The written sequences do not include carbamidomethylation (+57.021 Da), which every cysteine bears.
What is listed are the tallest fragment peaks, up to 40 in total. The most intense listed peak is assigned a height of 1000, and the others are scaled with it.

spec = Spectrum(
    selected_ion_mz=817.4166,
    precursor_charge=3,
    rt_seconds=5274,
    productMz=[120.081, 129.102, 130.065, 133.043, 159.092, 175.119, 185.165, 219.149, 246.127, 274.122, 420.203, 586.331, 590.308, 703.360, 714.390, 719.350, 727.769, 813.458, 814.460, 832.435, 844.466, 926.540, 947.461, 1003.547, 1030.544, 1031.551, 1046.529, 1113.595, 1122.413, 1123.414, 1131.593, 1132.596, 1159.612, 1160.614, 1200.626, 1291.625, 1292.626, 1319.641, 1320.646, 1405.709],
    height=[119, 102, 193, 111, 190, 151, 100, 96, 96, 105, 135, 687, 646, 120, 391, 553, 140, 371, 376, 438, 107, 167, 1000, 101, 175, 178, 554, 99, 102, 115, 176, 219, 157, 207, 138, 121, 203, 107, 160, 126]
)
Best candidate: VFGRPISSWTCLVDLEGLNMR
Match confidence: 99%
Lower-ranked matches: none
Mods: only the fixed ones; Precursor mass error: +1.4 ppm; Backbone bonds with an ion: 11 of 20; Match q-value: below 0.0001; Source protein: SEC14-like protein 1 (SEC14L1, Q92503); Neutral mass: 2449.228 Da; Residues whose order the peaks leave open: V1-S8, G17-L18, N19-M20
Ion assignments: 120.081 [immonium F] | 133.043 [immonium C(cam)] | 159.092 [immonium W] | 175.119 [y1] | 219.149 [a2] | 246.127 [int CL-CO] | 274.122 [int CL] | 420.203 [y3] | 590.308 [y5] | 719.350 [y6] | 832.435 [y7] | 844.466 [b8] | 947.461 [y8] | 1030.544 [b9] | 1031.551 [b9 iso1] | 1046.529 [y9] | 1131.593 [b10] | 1132.596 [b10 iso1] | 1159.612 [y10] | 1160.614 [y10 iso1] | 1291.625 [b11] | 1319.641 [y11] | 1320.646 [y11 iso1]

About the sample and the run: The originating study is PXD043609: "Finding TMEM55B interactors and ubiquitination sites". The sample analysed here came from Homo sapiens. Experimental condition: strain: U2OS; material: cells; genotype: overexpression of TMEM55B-GFP; extract: GFP immunoprecipitation, gel bands. The enzyme used for digestion was trypsin. Data were collected with HCD fragmentation on Orbitrap Fusion Lumos.